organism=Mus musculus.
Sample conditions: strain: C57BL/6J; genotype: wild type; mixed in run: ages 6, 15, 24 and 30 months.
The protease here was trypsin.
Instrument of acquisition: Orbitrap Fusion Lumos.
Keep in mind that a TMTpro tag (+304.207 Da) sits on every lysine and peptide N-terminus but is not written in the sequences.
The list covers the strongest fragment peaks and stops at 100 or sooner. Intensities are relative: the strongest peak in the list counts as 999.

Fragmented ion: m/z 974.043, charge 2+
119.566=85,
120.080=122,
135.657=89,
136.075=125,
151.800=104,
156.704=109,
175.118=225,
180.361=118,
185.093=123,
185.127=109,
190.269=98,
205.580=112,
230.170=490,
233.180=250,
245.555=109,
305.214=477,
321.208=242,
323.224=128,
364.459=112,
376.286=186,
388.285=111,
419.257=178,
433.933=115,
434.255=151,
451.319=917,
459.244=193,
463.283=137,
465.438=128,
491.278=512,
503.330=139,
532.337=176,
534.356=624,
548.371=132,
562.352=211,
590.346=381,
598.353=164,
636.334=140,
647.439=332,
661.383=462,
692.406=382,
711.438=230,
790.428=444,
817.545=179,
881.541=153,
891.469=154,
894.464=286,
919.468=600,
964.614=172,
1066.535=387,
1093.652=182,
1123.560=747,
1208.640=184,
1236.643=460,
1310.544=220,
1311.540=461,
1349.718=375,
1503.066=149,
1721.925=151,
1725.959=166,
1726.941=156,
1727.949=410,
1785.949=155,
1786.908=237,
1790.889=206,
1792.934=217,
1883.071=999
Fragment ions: 120.08 [immonium F]; 305.21 [tag ion]; 451.32 [y1]; 463.28 [a2]; 491.28 [b2]; 534.36 [y2-CH4SO]; 562.35 [a3]; 590.35 [b3]; 598.35 [y2]; 647.44 [y3-CH4SO]; 661.38 [b4]; 711.44 [y3]; 790.43 [b5]; 817.55 [y5-CH4SO]; 881.54 [y5]; 891.47 [a6]; 919.47 [b6]; 964.61 [y6-CH4SO]; 1066.54 [b7]; 1093.65 [y7-CH4SO]; 1123.56 [b8]; 1208.64 [a9]; 1236.64 [b9]; 1349.72 [b10]
Peptide candidates:
1) GEVAEEFGIIM(ox)K	high
Modified residues: oxidation on M11 | Molecular formula: C75[13C]14H145N15[15N]4O26S | Theoretical neutral mass: 1946.0680 Da | Intensity explained: 50% | Cleavages seen: 10 of 11 | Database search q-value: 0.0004 | Observed mass: 1946.071 Da | Order taken from the database: G1-E2